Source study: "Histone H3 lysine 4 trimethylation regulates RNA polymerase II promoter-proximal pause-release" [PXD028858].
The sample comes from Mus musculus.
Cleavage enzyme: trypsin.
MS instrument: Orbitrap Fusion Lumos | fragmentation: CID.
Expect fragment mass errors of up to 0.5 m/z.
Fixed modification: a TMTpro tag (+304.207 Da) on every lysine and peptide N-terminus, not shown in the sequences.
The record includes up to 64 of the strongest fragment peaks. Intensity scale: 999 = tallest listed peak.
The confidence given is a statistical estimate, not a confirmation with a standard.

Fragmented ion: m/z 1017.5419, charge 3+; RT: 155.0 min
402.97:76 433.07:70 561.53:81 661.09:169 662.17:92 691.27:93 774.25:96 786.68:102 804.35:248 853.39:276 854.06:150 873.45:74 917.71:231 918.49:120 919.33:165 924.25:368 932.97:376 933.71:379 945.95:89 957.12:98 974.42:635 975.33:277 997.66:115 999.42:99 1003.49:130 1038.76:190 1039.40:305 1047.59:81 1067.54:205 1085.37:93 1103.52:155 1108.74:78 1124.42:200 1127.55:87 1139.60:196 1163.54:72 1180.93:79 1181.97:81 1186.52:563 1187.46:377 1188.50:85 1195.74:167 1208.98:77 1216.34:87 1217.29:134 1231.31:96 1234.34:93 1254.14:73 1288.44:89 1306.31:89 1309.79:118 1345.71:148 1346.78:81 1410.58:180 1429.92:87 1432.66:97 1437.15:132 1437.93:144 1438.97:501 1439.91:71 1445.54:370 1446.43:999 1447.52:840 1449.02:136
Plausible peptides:
  QEELLGELESKPDTVIANGEDR (near certain, 99%)
Formula: C118[13C]14H218N30[15N]4O47; Precursor error: -0.9 ppm; Intensity explained: 43%; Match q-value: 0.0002; Protein match: Unconventional prefoldin RPB5 interactor (Uri1, Q3TLD5); Residues: 218-239; Species: Mus musculus; Measured neutral mass: 3049.604 Da
What each peak is: 433.07: b1+; 661.09: y6+; 662.17: y6+ isotope; 691.27: b3+; 774.25: y7+; 804.35: b4+; 853.39: y13++; 873.45: y8+; 924.25: b11-H2O++; 932.97: b11++; 1039.40: y16++ or b13++; 1067.54: y17++; 1103.52: b7+; 1124.42: y18++; 1139.60: b15++; 1180.93: y19++; 1186.52: y11+; 1187.46: y11+ isotope; 1195.74: b16++; 1231.31: b17++; 1288.44: b18++; 1309.79: y21++; 1345.71: b9+; 1346.78: b9+ isotope; 1429.92: b21-H2O++; 1432.66: b10+; 1438.97: b21++